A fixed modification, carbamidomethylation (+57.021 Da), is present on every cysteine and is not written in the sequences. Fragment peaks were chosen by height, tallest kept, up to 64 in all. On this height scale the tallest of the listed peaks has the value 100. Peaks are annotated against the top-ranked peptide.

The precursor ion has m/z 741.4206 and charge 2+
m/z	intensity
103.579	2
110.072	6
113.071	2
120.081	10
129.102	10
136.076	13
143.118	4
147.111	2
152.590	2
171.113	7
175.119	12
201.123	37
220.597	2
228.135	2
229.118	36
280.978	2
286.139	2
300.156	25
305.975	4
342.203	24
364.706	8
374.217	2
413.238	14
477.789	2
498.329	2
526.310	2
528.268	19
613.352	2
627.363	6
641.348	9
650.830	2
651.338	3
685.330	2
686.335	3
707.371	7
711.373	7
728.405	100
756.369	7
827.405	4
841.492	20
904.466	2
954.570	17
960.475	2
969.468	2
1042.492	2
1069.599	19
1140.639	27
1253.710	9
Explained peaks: 175.119 (y_1 +R), 374.217 (y_3 +QA), 728.405 (y_6 +PKE), 364.706 (y_6++), 841.492 (y_7 +I), 954.570 (y_8 +L), 477.789 (y_8++), 1069.599 (y_9 +D), 1140.639 (y_10 +A), 1253.710 (y_11 +L), 627.363 (y_11++), 229.118 (b_2 +DI), 342.203 (b_3 +L), 413.238 (b_4 +A), 528.268 (b_5 +D), 641.348 (b_6 +L), 711.373 (y_6-NH3), 201.123 (a_2), 613.352 (a_6), 300.156 (int LAD)
Possible sequences:
* DILADLIPKEQAR 0.99
Elemental formula: C65H112N18O21
Theoretical neutral mass: 1480.8249 Da
Protein: Citrate synthase, mitochondrial (CS, O75390)
Organism: Homo sapiens
Order not fixed by the main ion series: D1-I2, P8-E10, Q11-A12

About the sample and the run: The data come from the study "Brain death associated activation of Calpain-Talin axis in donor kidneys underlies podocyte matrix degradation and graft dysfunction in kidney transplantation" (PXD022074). Species of origin: Homo sapiens. Conditions of this sample: run type: fraction series; material: kidney cortex biopsy, pooled; fraction: gel slice 14. Proteolytic enzyme: trypsin. Spectra were acquired on Q Exactive HF.